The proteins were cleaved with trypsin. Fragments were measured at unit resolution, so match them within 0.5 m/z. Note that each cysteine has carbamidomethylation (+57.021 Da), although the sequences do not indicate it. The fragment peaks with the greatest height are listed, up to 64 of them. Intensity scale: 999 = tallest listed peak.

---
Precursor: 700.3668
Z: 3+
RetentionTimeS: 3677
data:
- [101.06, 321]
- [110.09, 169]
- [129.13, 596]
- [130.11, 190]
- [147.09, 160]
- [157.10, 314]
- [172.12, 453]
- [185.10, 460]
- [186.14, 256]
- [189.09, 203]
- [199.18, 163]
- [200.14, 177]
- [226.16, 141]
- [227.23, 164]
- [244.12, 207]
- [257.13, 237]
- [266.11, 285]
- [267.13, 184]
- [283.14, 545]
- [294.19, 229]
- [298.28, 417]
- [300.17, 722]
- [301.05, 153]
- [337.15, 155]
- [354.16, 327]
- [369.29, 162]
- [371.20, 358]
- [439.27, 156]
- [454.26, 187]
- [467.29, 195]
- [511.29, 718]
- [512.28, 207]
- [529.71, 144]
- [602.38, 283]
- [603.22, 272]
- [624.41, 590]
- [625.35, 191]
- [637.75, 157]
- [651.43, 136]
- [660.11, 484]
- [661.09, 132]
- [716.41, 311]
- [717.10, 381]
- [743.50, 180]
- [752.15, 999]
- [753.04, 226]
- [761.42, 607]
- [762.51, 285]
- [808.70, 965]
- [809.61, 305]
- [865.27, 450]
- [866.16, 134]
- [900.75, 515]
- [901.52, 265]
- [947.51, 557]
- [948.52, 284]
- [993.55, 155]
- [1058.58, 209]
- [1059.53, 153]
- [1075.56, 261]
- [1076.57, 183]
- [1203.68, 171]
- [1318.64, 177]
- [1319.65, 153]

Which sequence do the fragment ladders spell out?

Precursor neutral mass is 2098.079 Da (m/z 700.3668, charge state 3+).

From the C-terminus, the y series, with water plus one proton (19.018) as its origin:
y1 147.09: +128.07 = K/Q
y2 294.19: +147.10 = F
y3 454.26: +160.07 = C(+57.02)
y4 511.29: +57.03 = G
y5 624.41: +113.12 = L/I
y6 761.42: +137.01 = H
y7 947.51: +186.09 = W
y8 1075.56: +128.05 = K/Q
y9 1203.68: +128.12 = K/Q
y10 1318.64: +114.96 = D
Between the last y ion and the whole peptide (MH+): 780.45 = a stretch that the mass alone does not identify

b ladder from the N-terminus, baseline proton = 1.007:
b2 172.12: +171.11 = possibly G + N (order not shown)
b3 300.17: +128.05 = K/Q
b4 371.20: +71.03 = A

From b 371.20, y 1318.64 and the neutral mass: 410.25 = a stretch that the mass alone does not identify

Putting the steps together: <171.11>(K/Q)A<410.25>D(K/Q)(K/Q)WHLGCF(K/Q). This is not a full sequence. L stands for leucine or isoleucine, which have the same mass.

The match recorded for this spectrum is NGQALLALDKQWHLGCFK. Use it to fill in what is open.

- NG: calculated 171.064, observed 171.11
- LLAL: calculated 410.289, observed 410.25
The peptide's calculated mass is 2098.078 Da.

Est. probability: 0.99
Matched peaks:
147.09,y1
294.19,y2
454.26,y3
511.29,y4
624.41,y5
761.42,y6
947.51,y7
1075.56,y8
1203.68,y9
602.38,y9^2
1318.64,y10
660.11,y10^2
716.41,y11^2
752.15,y12^2
808.70,y13^2
865.27,y14^2
900.75,y15^2
172.12,b2
300.17,b3
371.20,b4
129.13,y1-H2O
1058.58,y8-NH3
283.14,b3-NH3
354.16,b4-NH3
467.29,b5-NH3
110.09,imm H
512.28,y4 13C
625.35,y5 13C
762.51,y6 13C
948.52,y7 13C
1059.53,y8-NH3 13C
1076.57,y8 13C
1319.65,y10 13C